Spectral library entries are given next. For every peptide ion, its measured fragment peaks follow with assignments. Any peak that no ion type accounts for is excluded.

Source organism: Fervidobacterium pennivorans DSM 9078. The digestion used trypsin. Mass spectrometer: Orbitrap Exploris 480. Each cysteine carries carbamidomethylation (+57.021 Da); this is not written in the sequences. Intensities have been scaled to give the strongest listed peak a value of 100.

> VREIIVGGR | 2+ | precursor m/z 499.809
(158.092;41) "y1-NH3"
(175.119;95) "y1"
(185.165;8) "int(IV-CO)"
(213.159;10) "int(IV)"
(214.130;6) "y2-H2O"
(215.113;16) "y2-NH3"
(239.150;80) "b2-NH3"
(256.177;23) "b2"
(272.135;39) "y3-NH3"
(289.161;24) "y3"
(357.222;10) "a3"
(368.193;34) "b3-NH3"
(371.202;13) "y4-NH3"
(385.218;21) "b3"
(388.230;31) "y4"
(441.762;21) "y8-NH3²⁺"
(450.276;15) "y8²⁺"
(481.278;16) "b4-NH3"
(490.805;15) "precursor-H2O²⁺"
(491.298;24) "precursor-NH3²⁺"
(614.396;45) "y6"
(682.463;16) "a6"
(710.457;36) "b6"
(725.428;11) "y7-H2O"
(743.441;100) "y7"
(767.477;17) "b7"
(796.508;11) "a8"
(824.497;26) "b8"
(882.515;32) "y8-NH3"
P(correct): 99%

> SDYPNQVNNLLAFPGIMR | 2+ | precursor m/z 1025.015
(120.081;6) "imm. F"
(136.076;38) "imm. Y"
(175.119;15) "y1"
(184.108;4) "int(PN-CO)"
(203.066;4) "b2"
(212.103;24) "int(PN)"
(243.109;4) "int(NQ)"
(268.166;3) "int(PGI)"
(306.159;11) "y2"
(340.161;42) "int(PNQ)"
(342.175;4) "int(NQV)"
(366.127;6) "b3"
(439.231;15) "int(PNQV)"
(463.182;3) "b4"
(476.266;4) "y4"
(503.227;5) "int(YPNQ)"
(553.269;7) "int(PNQVN)"
(556.292;9) "y5-NH3"
(573.317;100) "y5"
(577.230;4) "b5"
(667.319;6) "int(PNQVNN)"
(688.249;5) "b6-NH3"
(703.359;3) "y6-NH3"
(705.281;7) "b6"
(720.385;54) "y6"
(787.336;4) "b7-NH3"
(791.422;62) "y7"
(804.347;6) "b7"
(833.936;5) "y15-NH3²⁺"
(842.449;7) "y15²⁺"
(904.506;56) "y8"
(915.476;4) "y16-NH3²⁺"
(923.978;4) "y16²⁺"
(1017.594;20) "y9"
(1114.604;3) "y10-NH3"
(1128.493;4) "b10-NH3"
(1131.630;22) "y10"
(1145.518;4) "b10"
(1228.645;7) "y11-NH3"
(1245.675;78) "y11"
(1344.746;38) "y12"
(1455.787;6) "y13-NH3"
(1472.802;11) "y13"
(1569.840;2) "y14-NH3"
(1586.854;10) "y14"
(1683.910;9) "y15"
P(correct): 99%

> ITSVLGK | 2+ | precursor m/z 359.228
(129.102;100) "y1-H2O"
(130.086;11) "y1-NH3"
(147.112;27) "y1"
(186.124;3) "y2-H2O"
(187.107;5) "y2-NH3"
(187.143;23) "a2"
(197.128;6) "b2-H2O"
(204.134;24) "y2"
(215.138;13) "b2"
(299.205;2) "y3-H2O"
(300.191;2) "y3-NH3"
(317.217;19) "y3"
(416.289;4) "y4"
(503.315;15) "y5"
(586.353;3) "y6-H2O"
(587.332;2) "y6-NH3"
(604.363;27) "y6"
P(correct): 99%